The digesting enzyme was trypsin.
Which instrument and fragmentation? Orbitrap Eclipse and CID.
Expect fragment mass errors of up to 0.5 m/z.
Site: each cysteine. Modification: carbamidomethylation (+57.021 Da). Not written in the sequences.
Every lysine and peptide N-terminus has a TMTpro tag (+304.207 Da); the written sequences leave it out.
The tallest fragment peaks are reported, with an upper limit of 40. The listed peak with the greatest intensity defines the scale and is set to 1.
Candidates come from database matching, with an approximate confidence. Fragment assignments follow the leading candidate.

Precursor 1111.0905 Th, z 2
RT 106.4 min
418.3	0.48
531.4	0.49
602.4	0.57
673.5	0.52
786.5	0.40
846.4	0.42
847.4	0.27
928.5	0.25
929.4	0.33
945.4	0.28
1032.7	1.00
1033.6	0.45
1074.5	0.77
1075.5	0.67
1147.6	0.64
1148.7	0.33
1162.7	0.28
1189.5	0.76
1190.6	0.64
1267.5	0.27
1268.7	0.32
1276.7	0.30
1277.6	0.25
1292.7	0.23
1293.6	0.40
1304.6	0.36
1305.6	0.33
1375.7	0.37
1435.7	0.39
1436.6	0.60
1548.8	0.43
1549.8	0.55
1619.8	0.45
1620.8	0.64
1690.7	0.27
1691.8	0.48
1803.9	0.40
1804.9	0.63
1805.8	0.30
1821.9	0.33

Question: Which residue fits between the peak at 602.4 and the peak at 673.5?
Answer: The separation is 71.1, consistent with alanine (A) at residue mass 71.0.

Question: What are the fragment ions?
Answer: 846.4 (y8) | 945.4 (y9 +V) | 1074.5 (y10 +E) | 1189.5 (y11 +D) | 1304.6 (y12 +D) | 1435.7 (y13 +M) | 1548.8 (y14 +L) | 1619.8 (y15 +A) | 1690.7 (y16 +A) | 1803.9 (y17 +L) | 418.3 (b1 +L) | 531.4 (b2 +L) | 602.4 (b3 +A) | 673.5 (b4 +A) | 786.5 (b5 +L) | 1032.7 (b7 +MD) | 1147.6 (b8 +D) | 1276.7 (b9 +E) | 1375.7 (b10 +V) | 928.5 (y9-NH3) | 847.4 (y8 13C) | 1033.6 (b7 13C) | 1148.7 (b8 13C) | 1190.6 (y11 13C) | 1277.6 (b9 13C) | 1305.6 (y12 13C)

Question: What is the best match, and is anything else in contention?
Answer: LLAALMDDEVGSGEDLLR
Confidence: 0.99
Runners-up: none close

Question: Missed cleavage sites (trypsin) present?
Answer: No site was missed.

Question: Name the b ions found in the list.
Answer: b1, b2, b3, b4, b5, b7, b8, b9 and b10.

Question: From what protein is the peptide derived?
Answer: Talin-2 (TLN2, Q9Y4G6), residues 596 to 613.